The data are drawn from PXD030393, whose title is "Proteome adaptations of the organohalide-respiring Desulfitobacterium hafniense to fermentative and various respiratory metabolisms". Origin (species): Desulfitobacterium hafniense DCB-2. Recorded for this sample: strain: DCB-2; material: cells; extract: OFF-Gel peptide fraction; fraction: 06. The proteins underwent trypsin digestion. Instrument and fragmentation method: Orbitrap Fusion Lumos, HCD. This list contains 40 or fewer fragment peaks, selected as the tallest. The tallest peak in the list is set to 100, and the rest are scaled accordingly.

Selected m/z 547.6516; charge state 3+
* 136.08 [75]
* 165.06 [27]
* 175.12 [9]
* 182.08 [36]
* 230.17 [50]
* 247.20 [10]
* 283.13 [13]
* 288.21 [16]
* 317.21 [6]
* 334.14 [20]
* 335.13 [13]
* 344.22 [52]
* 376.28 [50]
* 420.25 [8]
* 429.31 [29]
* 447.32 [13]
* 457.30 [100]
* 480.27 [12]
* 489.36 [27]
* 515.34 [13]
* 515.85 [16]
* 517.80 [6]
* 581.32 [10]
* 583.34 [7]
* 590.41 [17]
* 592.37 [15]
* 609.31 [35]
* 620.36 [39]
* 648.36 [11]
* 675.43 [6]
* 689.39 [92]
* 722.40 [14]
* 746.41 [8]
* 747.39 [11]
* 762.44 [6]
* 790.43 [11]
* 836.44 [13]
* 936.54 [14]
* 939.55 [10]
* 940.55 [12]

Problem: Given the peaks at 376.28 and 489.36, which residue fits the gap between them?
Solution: Observed 113.08, residue mass 113.08, matched to leucine or isoleucine (L/I).

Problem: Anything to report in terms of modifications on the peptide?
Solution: Yes, modified as follows: a TMT 6/10/11-plex tag on the N-terminus and a TMT 6/10/11-plex tag on K10.

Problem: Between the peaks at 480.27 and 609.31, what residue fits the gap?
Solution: For a gap of 129.04, the match is glutamate (E), with residue mass 129.04.

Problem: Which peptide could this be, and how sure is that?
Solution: [TMT6plex]-SYELNNTTIK[TMT6plex] (0.99)

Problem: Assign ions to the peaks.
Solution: {"376.28": "y1", "489.36": "y2", "590.41": "y3", "317.21": "b1", "480.27": "b2", "609.31": "b3", "722.40": "b4", "836.44": "b5", "581.32": "a3", "136.08": "immonium Y", "230.17": "intact tag"}

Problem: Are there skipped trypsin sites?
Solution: No site was missed.

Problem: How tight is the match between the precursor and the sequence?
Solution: Error in ppm: +8.7 (calculated m/z 547.6468).

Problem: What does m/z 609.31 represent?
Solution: It is b3 at m/z 609.31: the first 3 residues (SYE), charge 1+.